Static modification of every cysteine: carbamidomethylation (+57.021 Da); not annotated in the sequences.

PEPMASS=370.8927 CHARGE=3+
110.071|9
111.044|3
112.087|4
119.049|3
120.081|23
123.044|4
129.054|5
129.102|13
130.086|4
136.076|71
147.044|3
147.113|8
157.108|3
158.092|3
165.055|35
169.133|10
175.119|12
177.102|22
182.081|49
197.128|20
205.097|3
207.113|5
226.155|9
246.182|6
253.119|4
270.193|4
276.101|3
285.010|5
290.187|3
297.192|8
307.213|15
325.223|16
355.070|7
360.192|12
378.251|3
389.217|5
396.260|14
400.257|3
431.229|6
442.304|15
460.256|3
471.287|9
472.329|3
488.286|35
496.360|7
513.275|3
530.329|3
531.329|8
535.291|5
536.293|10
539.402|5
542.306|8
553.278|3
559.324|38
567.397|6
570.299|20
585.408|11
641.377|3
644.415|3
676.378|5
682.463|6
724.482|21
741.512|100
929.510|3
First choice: RIQN[Deamidated]GVPVVK (prob. 80%); alternatively RIQ[Deamidated]NGVPVVK (prob. 5%)
Same sequence; the site is what is uncertain.
Measured neutral mass: 1109.656 Da
Annotated peaks under the best match:
112.087  Imm-R-NH3
129.102  y1-H2O
130.086  y1-NH3
147.113  y1
246.182  y2
270.193  b2
442.304  y4
513.275  b4
542.306  a5
553.278  b5-NH3
570.299  b5

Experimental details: Enzymatic digestion was performed using trypsin. The spectra were recorded on Orbitrap Exploris 480.